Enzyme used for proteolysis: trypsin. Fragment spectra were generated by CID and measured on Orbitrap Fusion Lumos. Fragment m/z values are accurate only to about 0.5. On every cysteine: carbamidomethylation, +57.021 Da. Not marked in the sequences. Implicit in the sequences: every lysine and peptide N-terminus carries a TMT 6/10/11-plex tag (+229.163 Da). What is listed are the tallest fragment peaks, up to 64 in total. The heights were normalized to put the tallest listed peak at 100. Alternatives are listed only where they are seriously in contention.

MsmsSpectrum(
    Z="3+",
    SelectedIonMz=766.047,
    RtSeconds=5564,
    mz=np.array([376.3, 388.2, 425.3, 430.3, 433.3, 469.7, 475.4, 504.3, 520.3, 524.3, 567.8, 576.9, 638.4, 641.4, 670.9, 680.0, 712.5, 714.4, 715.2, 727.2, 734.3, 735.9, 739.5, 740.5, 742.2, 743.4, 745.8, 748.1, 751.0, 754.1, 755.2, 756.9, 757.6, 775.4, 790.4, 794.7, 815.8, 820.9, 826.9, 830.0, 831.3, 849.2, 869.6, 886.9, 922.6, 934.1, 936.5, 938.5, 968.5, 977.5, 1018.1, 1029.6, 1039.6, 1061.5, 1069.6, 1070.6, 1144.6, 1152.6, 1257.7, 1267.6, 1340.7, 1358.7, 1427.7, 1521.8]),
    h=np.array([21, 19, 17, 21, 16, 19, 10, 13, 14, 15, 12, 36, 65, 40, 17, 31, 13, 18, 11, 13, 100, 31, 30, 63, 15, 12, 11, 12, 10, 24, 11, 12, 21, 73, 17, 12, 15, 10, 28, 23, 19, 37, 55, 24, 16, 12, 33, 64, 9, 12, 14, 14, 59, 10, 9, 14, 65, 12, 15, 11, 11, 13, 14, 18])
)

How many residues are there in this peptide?
Length: 17 residues.

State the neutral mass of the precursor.
2295.119 Da, obtained as 3 × (m/z − 1.00728).

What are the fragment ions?
y6 at 775.4; b8 at 1144.6; y5 at 638.4; y7 at 938.5; b5 at 740.5; y8 at 1039.6; b6 at 869.6; b4 at 641.4; y9^2 at 576.9; b14^2 at 936.5; b10^2 at 680.0; b13^2 at 886.9; b12^2 at 830.0; b2 at 430.3; y6^2 at 388.2; y11^2 at 714.4; b11 at 1521.8; y3 at 425.3; b10-H2O^2 at 670.9; b9 at 1257.7; y4 at 524.3; b15^2 at 1018.1; y11 at 1427.7; y8^2 at 520.3; b7 at 1029.6; b10 at 1358.7; y16^2 at 977.5; y15^2 at 934.1; y9 at 1152.6; y9-H2O^2 at 567.8; y10 at 1267.6; b10-H2O at 1340.7; b12-H2O^2 at 820.9; b16^2 at 1061.5; y16-H2O^2 at 968.5

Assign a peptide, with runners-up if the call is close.
LSPNVECDLTYHNVYSR - near certain, 99%